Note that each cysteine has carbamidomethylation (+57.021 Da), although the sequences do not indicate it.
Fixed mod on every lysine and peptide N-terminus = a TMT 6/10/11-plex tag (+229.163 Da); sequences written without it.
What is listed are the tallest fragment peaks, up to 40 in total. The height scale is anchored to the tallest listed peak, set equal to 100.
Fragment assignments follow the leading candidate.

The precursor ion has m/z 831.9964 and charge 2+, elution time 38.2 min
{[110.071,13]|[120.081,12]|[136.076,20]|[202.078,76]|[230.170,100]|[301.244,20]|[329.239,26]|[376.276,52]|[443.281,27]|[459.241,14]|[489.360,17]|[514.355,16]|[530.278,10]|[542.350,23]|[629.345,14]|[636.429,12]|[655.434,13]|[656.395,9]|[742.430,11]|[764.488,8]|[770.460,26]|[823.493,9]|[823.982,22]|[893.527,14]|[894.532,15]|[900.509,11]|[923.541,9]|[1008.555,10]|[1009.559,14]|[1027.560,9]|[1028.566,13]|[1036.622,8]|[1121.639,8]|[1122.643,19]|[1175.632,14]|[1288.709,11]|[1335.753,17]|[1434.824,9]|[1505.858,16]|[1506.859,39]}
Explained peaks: 120.081: imm. F, 230.170: intact tag, 301.244: a(1), 329.239: b(1), 376.276: y(1), 443.281: b(2), 489.360: y(2), 514.355: a(3), 542.350: b(3), 636.429: y(3), 655.434: b(4), 764.488: y(4), 770.460: b(5), 893.527: y(5), 894.532: y(5) 13C, 1008.555: y(6), 1009.559: b(7)-H2O, 1027.560: b(7), 1121.639: y(7)
Peptide candidates: {"VNVIDEQFLK": "99%"}
Mods: only the fixed ones | Formula: C71[13C]8H129N15[15N]2O21 | Precursor mass error: +1.5 ppm | Explained intensity: 54% | Observed mass: 1661.978 Da | Order taken from the database: none
Probably co-isolated: NDAVLFTGLEK/2 at m/z 832.99, with 459.241: b(2), 530.278: b(3), 629.345: b(4), 742.430: b(5), 923.541: y(6), 1036.622: y(7)

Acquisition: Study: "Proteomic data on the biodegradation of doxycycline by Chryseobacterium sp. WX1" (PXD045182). The material is from Chryseobacterium sp. P567. Sample details: strain: WX1; material: cells; time: 24 h; medium: doxycycline degradation medium. The enzyme used for digestion was trypsin. Instrument: Orbitrap Exploris 480; fragmentation: HCD.